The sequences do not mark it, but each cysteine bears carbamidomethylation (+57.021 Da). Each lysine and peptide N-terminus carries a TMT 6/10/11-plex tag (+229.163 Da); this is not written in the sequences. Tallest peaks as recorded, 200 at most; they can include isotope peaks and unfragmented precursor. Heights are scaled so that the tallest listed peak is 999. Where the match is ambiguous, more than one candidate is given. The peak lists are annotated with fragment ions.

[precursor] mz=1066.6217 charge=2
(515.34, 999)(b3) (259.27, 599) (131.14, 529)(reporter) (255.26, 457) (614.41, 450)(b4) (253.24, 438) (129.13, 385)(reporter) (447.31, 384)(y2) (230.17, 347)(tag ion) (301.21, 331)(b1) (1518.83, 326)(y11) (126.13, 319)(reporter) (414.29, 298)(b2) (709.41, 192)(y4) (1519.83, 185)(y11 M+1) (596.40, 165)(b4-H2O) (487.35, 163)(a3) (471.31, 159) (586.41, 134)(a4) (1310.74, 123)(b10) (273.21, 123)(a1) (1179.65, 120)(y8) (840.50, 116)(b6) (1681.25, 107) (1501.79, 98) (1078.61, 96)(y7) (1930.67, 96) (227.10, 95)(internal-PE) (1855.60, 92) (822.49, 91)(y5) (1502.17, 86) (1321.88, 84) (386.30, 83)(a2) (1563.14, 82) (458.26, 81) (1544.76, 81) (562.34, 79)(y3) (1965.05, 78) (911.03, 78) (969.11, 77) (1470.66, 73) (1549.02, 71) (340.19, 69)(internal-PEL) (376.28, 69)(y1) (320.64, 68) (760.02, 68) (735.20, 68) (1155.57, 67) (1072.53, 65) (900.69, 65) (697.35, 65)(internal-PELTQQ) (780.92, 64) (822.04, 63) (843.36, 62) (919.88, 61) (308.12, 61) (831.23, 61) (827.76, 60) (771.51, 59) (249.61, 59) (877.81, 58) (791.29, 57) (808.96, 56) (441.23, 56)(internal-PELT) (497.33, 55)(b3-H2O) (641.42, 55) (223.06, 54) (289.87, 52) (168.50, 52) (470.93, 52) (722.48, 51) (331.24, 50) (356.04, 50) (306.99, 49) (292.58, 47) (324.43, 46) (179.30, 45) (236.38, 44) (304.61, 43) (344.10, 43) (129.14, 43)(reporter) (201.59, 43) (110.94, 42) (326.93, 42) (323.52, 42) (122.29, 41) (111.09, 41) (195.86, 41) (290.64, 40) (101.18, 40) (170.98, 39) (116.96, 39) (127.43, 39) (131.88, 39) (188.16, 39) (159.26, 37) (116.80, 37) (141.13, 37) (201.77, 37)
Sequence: ALTVPELTQQIFDAK (confidence 0.99)
PTMs: only the fixed ones
Molecular formula: C92[13C]8H164N20[15N]2O28
Precursor mass error: -0.3 ppm
Intensity explained: 55%
Cleavages seen: 12 of 14
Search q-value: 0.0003
Neutral mass: 2131.229 Da
Order not fixed by the main ion series: P5-E6

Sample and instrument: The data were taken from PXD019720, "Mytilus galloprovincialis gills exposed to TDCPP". The sample was sourced from Mytilus galloprovincialis. Sample conditions: run type: fraction series; material: gills; mixed conditions: control, solvent control (acetone) and TDCPP 10 µg/L at 7 and 28 days; extract: high pH reversed-phase peptide fraction; fraction: fraction 6. The proteins had been digested by trypsin. What were the spectra measured on? LTQ Orbitrap Elite.